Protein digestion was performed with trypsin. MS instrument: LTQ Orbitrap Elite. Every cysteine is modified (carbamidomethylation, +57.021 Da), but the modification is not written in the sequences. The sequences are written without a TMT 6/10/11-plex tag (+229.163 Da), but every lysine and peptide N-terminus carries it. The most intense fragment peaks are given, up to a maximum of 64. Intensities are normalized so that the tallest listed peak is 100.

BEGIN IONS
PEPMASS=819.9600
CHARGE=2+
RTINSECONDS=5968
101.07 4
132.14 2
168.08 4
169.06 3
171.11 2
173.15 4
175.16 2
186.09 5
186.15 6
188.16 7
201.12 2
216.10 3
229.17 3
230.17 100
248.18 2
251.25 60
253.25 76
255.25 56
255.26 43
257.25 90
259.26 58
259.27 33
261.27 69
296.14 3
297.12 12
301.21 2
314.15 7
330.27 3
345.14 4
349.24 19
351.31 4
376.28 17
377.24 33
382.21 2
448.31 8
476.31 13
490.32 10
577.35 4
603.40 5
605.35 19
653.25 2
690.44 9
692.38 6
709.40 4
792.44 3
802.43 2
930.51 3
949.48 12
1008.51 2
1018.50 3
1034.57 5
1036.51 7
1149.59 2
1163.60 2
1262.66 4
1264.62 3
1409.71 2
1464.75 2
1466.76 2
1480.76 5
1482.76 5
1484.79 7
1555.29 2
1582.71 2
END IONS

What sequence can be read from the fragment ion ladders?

Precursor: m/z 819.9600; charge: 2+; neutral mass: 1637.905 Da.

y fragments, read from the C-terminus, starting with one water and one proton (19.018):
y1 376.28: +357.26 = K(+229.16)
y2 490.32: +114.04 = N
y3 603.40: +113.08 = L/I
y4 690.44: +87.04 = S
y(n) 1034.57: +344.13 = an open gap
Between the last y ion and the whole peptide (MH+): 604.34 = an open gap

b-ion series, N-terminus onward, starting at 1.007 (a proton):
b1 377.24: +376.23 = F with the terminal +229.16
b2 476.31: +99.07 = V
b3 605.35: +129.04 = E
b4 692.38: +87.03 = S
b6 949.48: +257.10 = a gap that could be A + W, or C(+57.02) + P, or E + Q
b7 1036.51: +87.03 = S
Delta mass, final b ion to full peptide (MH+ minus water): 584.39 = an open gap

These steps get as far as FVES[257.10 Da]SLNK, leaving the gaps open. L = Leu or Ile.

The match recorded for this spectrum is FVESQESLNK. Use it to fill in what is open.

The gap of 257.10 is QE, calculated 257.101.
Peptide mass: 1637.903 Da (calculated).

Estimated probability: 99%
Explained peaks:
| m/z | ion |
|---|---|
| 230.17 | intact tag |
| 377.24 | b_1 |
| 605.35 | b_3 |
| 349.24 | a_1 |
| 376.28 | y_1 |
| 476.31 | b_2 |
| 949.48 | b_6 |
| 490.32 | y_2 |
| 690.44 | y_4 |
| 448.31 | a_2 |
| 1036.51 | b_7 |
| 692.38 | b_4 |
| 603.40 | y_3 |
| 1034.57 | y_7 |
| 101.07 | immonium Q |
| 577.35 | a_3 |
| 345.14 | internal ESQ |
| 930.51 | y_6-NH3 |
| 1018.50 | b_7-H2O |
| 802.43 | b_5-H2O |